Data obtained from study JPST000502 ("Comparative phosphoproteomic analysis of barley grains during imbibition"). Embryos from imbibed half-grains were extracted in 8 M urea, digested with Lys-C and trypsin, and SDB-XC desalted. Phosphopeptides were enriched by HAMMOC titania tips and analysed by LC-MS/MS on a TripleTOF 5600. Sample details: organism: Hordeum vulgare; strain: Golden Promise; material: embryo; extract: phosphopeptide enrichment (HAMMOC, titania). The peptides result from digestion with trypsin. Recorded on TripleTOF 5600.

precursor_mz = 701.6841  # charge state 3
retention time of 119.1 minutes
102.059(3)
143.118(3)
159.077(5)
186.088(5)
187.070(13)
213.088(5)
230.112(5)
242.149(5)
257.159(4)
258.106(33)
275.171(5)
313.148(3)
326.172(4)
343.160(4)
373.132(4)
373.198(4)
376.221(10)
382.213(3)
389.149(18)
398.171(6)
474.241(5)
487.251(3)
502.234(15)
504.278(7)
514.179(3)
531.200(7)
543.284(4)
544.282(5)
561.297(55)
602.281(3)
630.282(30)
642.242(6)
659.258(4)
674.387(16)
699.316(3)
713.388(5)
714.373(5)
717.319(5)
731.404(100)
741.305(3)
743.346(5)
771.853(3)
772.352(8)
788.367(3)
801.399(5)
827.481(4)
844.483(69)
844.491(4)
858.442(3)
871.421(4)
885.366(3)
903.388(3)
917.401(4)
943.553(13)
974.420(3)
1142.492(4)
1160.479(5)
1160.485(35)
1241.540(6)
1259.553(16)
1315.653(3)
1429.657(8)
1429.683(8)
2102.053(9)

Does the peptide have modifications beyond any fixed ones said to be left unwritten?
Nope.

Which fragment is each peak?
275.171 is y2 +QK | 376.221 is y3 +T | 504.278 is y4 +Q | 561.297 is y5 +G | 674.387 is y6 +L | 731.404 is y7 +G | 844.491 is y8 +L | 943.553 is y9 +V | 801.399 is y15^2 | 187.070 is b2 +DA | 258.106 is b3 +A | 389.149 is b4 +M | 502.234 is b5 +L | 630.282 is b6 +Q | 717.319 is b7 +S | 788.367 is b8 +A | 917.401 is b9 +E | 1160.485 is b11 +NE | 1259.553 is b12 +V | 1429.657 is b14 +LG | 257.159 is y2-H2O | 487.251 is y4-NH3 | 543.284 is y5-H2O | 544.282 is y5-NH3 | 713.388 is y7-H2O | 714.373 is y7-NH3 | 699.316 is b7-H2O | 1142.492 is b11-H2O | 1241.540 is b12-H2O | 159.077 is a2 | 230.112 is a3 | 186.088 is GQ internal | 242.149 is LQ internal | 343.160 is NEV internal | 373.132 is ENE internal

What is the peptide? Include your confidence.
DAAMLQSAENEVLGLGQTQK
Confidence in the match: high, 99%
Close rivals: none close

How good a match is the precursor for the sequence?
A theoretical m/z of 701.6844 puts the error at -0.4 ppm.